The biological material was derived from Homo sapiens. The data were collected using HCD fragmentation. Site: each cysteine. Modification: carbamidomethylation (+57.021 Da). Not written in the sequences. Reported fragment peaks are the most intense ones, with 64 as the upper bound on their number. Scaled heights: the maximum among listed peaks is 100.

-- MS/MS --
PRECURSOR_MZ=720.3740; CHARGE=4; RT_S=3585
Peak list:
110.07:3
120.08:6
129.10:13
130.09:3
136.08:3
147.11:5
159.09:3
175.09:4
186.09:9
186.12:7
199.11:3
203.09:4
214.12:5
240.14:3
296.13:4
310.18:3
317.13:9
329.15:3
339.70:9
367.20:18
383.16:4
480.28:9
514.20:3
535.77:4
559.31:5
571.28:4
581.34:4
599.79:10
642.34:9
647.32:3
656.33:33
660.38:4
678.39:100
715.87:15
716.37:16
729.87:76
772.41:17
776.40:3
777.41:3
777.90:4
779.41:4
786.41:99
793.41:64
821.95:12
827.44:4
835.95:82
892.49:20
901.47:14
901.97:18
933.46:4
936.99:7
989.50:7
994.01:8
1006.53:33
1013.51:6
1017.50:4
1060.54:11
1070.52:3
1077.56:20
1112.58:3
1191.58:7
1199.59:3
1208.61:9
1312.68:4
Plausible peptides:
- KMWISSAEHAGLFLVMANVDPTIGYK: 0.99
PTMs: none
Chemical formula: C132H204N32O36S2
Calculated mass: 2877.4557 Da
Precursor mass error: +3.9 ppm
Explained intensity: 89%
Bonds covered: 19 of 25
Organism: Homo sapiens
Labelled peaks: 147.11 [y1]; 310.18 [y2]; 367.20 [y3]; 480.28 [y4]; 581.34 [y5]; 678.39 [y6]; 339.70 [y6++]; 793.41 [y7]; 892.49 [y8]; 1006.53 [y9]; 1077.56 [y10]; 1208.61 [y11]; 559.31 [b4]; 933.46 [b8]; 1070.52 [b9]; 535.77 [b9++]; 571.28 [b10++]; 599.79 [b11++]; 656.33 [b12++]; 729.87 [b13++]; 786.41 [b14++]; 835.95 [b15++]; 901.47 [b16++]; 936.99 [b17++]; 994.01 [b18++]; 129.10 [y1-H2O]; 130.09 [y1-NH3]; 660.38 [y6-H2O]; 989.50 [y9-NH3]; 1060.54 [y10-NH3]; 1191.58 [y11-NH3]; 777.41 [b14-H2O++]; 777.90 [b14-NH3++]; 827.44 [b15-NH3++]; 715.87 [precursor-H2O++++]; 175.09 [int(MA-CO)]; 186.09 [int(AN)]; 186.12 [int(NV-CO)]; 199.11 [int(PT)]; 203.09 [int(MA)]; 214.12 [int(NV)]; 317.13 [int(MAN)]; 329.15 [int(NVD)]; 110.07 [immonium H]; 120.08 [immonium F]; 136.08 [immonium Y]; 159.09 [immonium W]; 901.97 [b16++ iso1]